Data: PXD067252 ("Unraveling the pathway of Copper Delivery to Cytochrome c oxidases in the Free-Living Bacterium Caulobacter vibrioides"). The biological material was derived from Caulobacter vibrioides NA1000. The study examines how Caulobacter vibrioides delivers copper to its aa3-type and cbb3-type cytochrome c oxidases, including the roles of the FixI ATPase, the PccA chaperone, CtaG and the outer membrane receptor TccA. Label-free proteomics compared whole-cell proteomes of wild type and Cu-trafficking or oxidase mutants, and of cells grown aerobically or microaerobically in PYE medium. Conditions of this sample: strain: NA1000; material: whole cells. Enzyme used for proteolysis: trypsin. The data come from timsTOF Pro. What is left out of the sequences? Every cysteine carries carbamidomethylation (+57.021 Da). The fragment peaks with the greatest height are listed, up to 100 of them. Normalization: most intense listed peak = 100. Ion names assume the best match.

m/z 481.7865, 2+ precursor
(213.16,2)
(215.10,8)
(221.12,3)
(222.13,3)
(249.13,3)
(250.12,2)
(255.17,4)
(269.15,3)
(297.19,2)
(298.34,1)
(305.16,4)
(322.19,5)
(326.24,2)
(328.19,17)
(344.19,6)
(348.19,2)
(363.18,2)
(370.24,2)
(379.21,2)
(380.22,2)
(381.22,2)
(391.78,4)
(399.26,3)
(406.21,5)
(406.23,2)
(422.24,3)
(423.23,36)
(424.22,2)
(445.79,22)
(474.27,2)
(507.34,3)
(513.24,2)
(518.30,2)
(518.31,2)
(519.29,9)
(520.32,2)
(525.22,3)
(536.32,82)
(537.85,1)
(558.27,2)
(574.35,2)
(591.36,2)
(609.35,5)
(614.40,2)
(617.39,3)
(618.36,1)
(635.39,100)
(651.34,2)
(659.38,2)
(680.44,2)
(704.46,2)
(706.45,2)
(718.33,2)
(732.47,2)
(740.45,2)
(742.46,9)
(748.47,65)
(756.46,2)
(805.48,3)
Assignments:
322.19 → y2
423.23 → y3
536.32 → y4
635.39 → y5
748.47 → y6
215.10 → b2
328.19 → b3
305.16 → y2-NH3
406.21 → y3-NH3
518.31 → y4-H2O
519.29 → y4-NH3
618.36 → y5-NH3
213.16 → int. VL
326.24 → int. LVI
Potential peptides:
1) DVLVITFR: secure, 99%
Monoisotopic mass: 961.5597 Da
Bonds covered: 5 of 7
Source protein: Biofilm formation and stress response factor BsmA (CCNA_03153, A0A0H3CAW2)
Species: Caulobacter vibrioides
Observed mass: 961.558 Da
Stretches of unproven order: D1-V2, F7-R8